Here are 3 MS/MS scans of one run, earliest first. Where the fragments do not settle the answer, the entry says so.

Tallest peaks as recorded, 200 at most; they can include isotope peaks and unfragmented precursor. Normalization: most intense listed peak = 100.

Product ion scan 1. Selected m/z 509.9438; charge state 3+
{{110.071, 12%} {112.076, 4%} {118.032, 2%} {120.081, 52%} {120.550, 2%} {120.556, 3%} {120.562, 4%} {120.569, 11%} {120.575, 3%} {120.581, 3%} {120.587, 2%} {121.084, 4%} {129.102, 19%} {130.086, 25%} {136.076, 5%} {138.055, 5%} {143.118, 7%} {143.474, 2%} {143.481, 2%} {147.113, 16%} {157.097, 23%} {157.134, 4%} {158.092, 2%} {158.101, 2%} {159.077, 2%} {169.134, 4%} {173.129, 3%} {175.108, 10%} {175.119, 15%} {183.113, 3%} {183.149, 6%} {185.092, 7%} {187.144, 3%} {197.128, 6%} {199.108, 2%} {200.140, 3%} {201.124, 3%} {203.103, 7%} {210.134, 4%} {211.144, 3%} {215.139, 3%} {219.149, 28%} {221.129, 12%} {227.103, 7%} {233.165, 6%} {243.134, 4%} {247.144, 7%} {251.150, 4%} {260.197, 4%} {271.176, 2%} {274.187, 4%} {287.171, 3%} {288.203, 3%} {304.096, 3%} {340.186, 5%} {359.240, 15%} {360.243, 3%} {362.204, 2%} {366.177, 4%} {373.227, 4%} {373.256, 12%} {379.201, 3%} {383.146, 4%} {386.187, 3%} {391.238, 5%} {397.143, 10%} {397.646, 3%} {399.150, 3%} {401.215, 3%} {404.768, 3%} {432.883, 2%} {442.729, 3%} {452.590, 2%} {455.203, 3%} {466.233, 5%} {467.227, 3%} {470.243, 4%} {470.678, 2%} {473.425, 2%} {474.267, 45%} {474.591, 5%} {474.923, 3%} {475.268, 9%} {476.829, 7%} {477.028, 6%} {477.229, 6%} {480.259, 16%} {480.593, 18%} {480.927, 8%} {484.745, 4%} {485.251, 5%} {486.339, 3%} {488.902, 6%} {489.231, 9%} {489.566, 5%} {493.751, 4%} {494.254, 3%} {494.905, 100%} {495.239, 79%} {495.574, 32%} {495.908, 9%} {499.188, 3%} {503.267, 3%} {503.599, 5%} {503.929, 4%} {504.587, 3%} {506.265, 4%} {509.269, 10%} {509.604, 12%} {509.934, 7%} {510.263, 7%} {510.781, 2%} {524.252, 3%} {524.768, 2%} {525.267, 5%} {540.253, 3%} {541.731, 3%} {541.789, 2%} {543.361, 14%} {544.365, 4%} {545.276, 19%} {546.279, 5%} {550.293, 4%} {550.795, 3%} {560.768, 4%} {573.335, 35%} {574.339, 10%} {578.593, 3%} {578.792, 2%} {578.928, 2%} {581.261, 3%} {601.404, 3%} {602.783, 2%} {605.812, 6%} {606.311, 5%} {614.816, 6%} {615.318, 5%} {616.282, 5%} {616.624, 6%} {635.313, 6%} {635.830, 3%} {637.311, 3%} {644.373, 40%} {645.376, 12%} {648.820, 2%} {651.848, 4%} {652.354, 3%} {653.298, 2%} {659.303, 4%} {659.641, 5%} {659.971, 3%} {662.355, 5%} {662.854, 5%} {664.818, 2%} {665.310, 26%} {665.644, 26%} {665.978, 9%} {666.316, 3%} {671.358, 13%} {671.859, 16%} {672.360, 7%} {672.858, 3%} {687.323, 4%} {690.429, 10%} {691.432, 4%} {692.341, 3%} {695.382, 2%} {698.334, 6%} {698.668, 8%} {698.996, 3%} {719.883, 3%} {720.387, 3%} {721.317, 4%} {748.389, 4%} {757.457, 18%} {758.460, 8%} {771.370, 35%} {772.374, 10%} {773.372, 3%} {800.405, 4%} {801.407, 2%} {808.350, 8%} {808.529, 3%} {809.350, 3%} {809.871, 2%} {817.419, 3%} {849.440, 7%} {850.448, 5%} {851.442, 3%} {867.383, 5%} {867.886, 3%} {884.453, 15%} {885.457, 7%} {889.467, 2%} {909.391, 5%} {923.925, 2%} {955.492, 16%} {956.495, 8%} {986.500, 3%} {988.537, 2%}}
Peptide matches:
1. KLMD[+57.0215]PELAVDALR (tentative, 60%)
2. KLMDPE[+57.0215]LAVDALR (speculative, 10%)
Observed mass: 1526.810 Da
Fragment assignments under the best match: y1-NH3 at 158.092 | y1 at 175.119 | y2-NH3 at 271.176 | y5²⁺ at 287.171 | y2 at 288.203 | internal-PEL at 340.186 | y3 at 359.240 | y3 isotope at 360.243 | b3 at 373.227 | b6²⁺ at 386.187 | internal-D[+57.0215]PE at 399.150 | b7²⁺ at 442.729 | y4 at 474.267 | y4 isotope at 475.268 | b4 at 545.276 | b4 isotope at 546.279 | y5 at 573.335 | y5 isotope at 574.339 | y11-NH3²⁺ at 635.313 | y6 at 644.373 | y6 isotope at 645.376 | y7 at 757.457 | y7 isotope at 758.460 | b6 at 771.370 | b6 isotope at 772.374 | b6 2nd isotope at 773.372 | b7 at 884.453 | b7 isotope at 885.457 | b8 at 955.492 | b8 isotope at 956.495

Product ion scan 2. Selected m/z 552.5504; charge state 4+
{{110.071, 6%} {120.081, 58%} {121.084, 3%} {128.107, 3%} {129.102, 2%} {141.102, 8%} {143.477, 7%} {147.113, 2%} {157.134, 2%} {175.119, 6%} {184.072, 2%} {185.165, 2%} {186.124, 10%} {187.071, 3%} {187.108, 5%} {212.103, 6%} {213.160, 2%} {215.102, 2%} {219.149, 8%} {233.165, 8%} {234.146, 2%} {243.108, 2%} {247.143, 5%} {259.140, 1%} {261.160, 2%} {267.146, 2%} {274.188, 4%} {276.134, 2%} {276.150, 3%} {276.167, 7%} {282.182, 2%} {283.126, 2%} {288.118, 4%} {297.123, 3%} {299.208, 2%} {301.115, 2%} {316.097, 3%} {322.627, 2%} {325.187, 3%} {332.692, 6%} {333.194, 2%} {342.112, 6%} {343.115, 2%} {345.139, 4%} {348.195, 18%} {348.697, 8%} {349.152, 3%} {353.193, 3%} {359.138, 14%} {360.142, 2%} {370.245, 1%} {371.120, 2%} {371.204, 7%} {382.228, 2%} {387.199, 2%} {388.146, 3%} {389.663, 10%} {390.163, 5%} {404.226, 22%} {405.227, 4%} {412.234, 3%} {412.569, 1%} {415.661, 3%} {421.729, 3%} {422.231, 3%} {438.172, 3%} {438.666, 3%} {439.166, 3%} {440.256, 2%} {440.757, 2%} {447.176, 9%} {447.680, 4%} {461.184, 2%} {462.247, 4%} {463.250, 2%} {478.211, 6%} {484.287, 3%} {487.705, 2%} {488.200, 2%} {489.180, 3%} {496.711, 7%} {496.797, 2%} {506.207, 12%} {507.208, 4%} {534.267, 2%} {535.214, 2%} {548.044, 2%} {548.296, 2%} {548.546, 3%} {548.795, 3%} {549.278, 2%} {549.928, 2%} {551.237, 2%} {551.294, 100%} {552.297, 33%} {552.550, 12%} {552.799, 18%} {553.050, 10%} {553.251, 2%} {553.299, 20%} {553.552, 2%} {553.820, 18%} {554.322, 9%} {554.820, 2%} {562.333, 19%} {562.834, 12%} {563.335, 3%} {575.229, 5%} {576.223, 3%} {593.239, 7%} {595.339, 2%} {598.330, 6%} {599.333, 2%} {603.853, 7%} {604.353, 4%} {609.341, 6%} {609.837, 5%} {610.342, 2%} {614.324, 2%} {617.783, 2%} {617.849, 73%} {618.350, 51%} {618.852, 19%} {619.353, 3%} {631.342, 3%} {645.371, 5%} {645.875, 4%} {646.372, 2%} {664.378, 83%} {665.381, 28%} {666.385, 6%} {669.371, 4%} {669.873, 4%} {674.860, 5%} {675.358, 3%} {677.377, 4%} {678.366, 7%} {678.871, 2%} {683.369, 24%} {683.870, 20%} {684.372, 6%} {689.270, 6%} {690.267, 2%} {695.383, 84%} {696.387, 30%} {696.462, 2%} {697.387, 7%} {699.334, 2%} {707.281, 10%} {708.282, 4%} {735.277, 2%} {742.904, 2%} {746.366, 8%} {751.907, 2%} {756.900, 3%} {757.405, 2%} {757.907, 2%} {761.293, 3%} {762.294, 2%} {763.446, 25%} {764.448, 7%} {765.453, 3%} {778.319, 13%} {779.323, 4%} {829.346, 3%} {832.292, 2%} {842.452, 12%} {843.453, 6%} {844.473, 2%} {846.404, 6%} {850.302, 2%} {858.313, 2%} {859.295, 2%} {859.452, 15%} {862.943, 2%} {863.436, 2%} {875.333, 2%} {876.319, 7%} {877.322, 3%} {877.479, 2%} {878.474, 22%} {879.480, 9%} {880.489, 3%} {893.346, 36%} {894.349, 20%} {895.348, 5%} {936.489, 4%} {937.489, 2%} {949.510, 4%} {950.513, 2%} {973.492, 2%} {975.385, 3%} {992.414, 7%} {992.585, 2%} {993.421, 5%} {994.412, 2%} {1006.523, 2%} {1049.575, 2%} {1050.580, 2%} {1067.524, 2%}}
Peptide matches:
1. K[+57.0215]LALTASHINQMFPNIHSK (tentative, 45%)
2. [+57.0215]-KLALTASHINQMFPNIHSK (tentative, 40%)
Source protein: Condensin complex subunit dpy-26 (dpy-26, G5EGE9); Residues: 958-976; Observed mass: 2206.172 Da
Fragment assignments under the best match: immonium H at 110.071 | immonium F at 120.081 | immonium F isotope at 121.084 | y1-H2O at 129.102 | b2-H2O²⁺ at 141.102 | y1 at 147.113 | b4-H2O²⁺ at 233.165 | y2 at 234.146 | b2-NH3 at 282.182 | b2 at 299.208 | internal-PNI at 325.187 | y6²⁺ at 348.195 | y6²⁺ isotope at 348.697 | y3-H2O at 353.193 | b3 at 370.245 | y3 at 371.204 | b11³⁺ at 412.234 | b11³⁺ isotope at 412.569 | y7²⁺ at 421.729 | y7²⁺ isotope at 422.231 | b8²⁺ at 440.256 | b8²⁺ isotope at 440.757 | internal-PNIH at 462.247 | internal-PNIH isotope at 463.250 | y4 at 484.287 | b9²⁺ at 496.797 | p-H2O⁴⁺ at 548.044 | p-NH3⁴⁺ at 548.296 | p-NH3⁴⁺ isotope at 548.546 | p-NH3⁴⁺ 2nd isotope at 548.795 | internal-PNIHS at 549.278 | p⁴⁺ at 552.550 | p⁴⁺ isotope at 552.799 | p⁴⁺ 2nd isotope at 553.050 | p⁴⁺ 3rd isotope at 553.299 | y5 at 598.330 | y5 isotope at 599.333 | b11-NH3²⁺ at 609.341 | b11²⁺ at 617.849 | b11²⁺ isotope at 618.350 | b11²⁺ 2nd isotope at 618.852 | b11²⁺ 3rd isotope at 619.353 | b12-NH3²⁺ at 674.860 | b12-NH3²⁺ isotope at 675.358 | y6-H2O at 677.377 | b12²⁺ at 683.369 | b12²⁺ isotope at 683.870 | b12²⁺ 2nd isotope at 684.372 | y6 at 695.383 | y6 isotope at 696.387 | y6 2nd isotope at 697.387 | b13²⁺ at 756.900 | b13²⁺ isotope at 757.405 | b13²⁺ 2nd isotope at 757.907 | y7 at 842.452 | y7 isotope at 843.453 | y8 at 973.492 | b9 at 992.585

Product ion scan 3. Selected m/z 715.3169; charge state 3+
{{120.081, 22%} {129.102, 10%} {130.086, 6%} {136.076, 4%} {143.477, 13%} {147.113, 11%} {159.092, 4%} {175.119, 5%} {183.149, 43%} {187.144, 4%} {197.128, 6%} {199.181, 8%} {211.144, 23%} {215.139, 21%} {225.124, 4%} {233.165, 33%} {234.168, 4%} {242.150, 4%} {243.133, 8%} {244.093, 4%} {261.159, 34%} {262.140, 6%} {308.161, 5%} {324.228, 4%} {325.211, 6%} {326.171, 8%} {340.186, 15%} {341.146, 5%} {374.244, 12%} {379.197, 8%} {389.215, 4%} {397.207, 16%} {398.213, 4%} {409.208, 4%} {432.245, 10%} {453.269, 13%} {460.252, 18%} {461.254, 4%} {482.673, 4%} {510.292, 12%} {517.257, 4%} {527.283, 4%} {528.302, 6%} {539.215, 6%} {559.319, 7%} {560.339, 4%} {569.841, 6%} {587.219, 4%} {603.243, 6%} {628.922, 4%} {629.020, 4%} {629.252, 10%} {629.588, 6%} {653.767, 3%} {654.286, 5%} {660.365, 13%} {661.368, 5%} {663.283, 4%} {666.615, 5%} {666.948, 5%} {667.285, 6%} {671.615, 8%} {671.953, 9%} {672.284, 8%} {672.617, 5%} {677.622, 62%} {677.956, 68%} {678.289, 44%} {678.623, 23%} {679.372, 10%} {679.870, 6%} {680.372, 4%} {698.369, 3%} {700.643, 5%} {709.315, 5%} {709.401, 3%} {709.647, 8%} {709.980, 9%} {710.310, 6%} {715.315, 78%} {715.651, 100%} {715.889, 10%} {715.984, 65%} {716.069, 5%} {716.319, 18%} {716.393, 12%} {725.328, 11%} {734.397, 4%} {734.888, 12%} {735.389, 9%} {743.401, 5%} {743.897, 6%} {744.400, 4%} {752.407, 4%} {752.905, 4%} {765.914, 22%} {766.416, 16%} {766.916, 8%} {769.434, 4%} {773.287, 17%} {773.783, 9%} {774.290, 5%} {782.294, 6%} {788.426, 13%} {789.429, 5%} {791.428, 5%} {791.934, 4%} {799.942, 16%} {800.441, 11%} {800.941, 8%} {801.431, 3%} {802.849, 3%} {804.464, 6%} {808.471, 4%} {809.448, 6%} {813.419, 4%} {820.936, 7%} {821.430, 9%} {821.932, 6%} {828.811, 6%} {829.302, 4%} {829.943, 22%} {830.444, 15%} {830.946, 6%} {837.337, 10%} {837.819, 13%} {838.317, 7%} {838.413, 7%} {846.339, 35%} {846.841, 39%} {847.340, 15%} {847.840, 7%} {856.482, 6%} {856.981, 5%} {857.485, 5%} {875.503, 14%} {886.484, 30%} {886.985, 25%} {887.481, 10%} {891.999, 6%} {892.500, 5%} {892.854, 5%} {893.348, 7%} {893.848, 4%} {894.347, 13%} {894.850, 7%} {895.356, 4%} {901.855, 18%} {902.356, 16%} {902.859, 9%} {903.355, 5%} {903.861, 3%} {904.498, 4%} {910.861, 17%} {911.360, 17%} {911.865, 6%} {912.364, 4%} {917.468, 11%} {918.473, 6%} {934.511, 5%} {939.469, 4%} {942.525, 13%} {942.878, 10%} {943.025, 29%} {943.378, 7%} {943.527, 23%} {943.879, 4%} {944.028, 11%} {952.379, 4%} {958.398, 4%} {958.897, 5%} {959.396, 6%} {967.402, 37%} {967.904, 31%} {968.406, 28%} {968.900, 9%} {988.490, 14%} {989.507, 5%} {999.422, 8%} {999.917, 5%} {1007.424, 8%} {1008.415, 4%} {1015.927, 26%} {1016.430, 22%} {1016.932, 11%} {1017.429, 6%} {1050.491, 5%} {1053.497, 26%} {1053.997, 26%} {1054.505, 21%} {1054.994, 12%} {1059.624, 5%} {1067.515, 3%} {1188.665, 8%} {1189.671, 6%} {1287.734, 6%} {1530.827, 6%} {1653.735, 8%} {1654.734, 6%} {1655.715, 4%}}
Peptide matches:
1. LPIEPNEMDQTLANMFDK + a calcium ion in place of two protons (+37.947 Da) (site open) (good, 90%)
Source protein: Condensin complex subunit dpy-26 (dpy-26, G5EGE9); Residues: 466-483; Observed mass: 2142.929 Da
Fragment assignments: immonium F at 120.081 | y1-H2O at 129.102 | y1-NH3 at 130.086 | y1 at 147.113 | a2 at 183.149 | b2 at 211.144 | y2 at 262.140 | b3 at 324.228 | internal-PIE at 340.186 | internal-EPN at 341.146 | y3 at 409.208 | b4 at 453.269 | y5 at 654.286 | y17³⁺ at 677.622 | y17³⁺ isotope at 677.956 | y17³⁺ 2nd isotope at 678.289 | y17³⁺ 3rd isotope at 678.623 | p-H2O³⁺ at 709.315 | p-NH3³⁺ at 709.647 | p-NH3³⁺ isotope at 709.980 | p-NH3³⁺ 2nd isotope at 710.310 | p³⁺ at 715.315 | p³⁺ isotope at 715.651 | p³⁺ 2nd isotope at 715.984 | p³⁺ 3rd isotope at 716.319 | y6 at 725.328 | y14-H2O²⁺ at 837.337 | y14-NH3²⁺ at 837.819 | y14-NH3²⁺ isotope at 838.317 | y7 at 838.413 | y14²⁺ at 846.339 | y14²⁺ isotope at 846.841 | y14²⁺ 2nd isotope at 847.340 | y14²⁺ 3rd isotope at 847.840 | y15-H2O²⁺ at 901.855 | y15-H2O²⁺ isotope at 902.356 | y15-H2O²⁺ 2nd isotope at 902.859 | y15-H2O²⁺ 3rd isotope at 903.355 | y15²⁺ at 910.861 | y15²⁺ isotope at 911.360 | y15²⁺ 2nd isotope at 911.865 | y15²⁺ 3rd isotope at 912.364 | y16-H2O²⁺ at 958.398 | y16-NH3²⁺ at 958.897 | y16-NH3²⁺ isotope at 959.396 | y16²⁺ at 967.402 | y16²⁺ isotope at 967.904 | y16²⁺ 2nd isotope at 968.406 | y16²⁺ 3rd isotope at 968.900 | y17-NH3²⁺ at 1007.424 | y17²⁺ at 1015.927 | y17²⁺ isotope at 1016.430 | y17²⁺ 2nd isotope at 1016.932 | y17²⁺ 3rd isotope at 1017.429 | y9-NH3 at 1050.491 | y9 at 1067.515

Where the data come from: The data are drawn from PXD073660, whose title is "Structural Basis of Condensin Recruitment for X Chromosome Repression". Sample source (organism): Caenorhabditis elegans. Recombinant proteins cross-linked with 0.5 mM BS3, cross-linked bands excised from SDS-PAGE, in-gel trypsin digest; Vanquish Neo with 50 cm µPAC Neo column, 60 min gradient; Orbitrap Ascend DDA, stepped HCD. Enzyme used for proteolysis: trypsin. Source instrument: Orbitrap Ascend.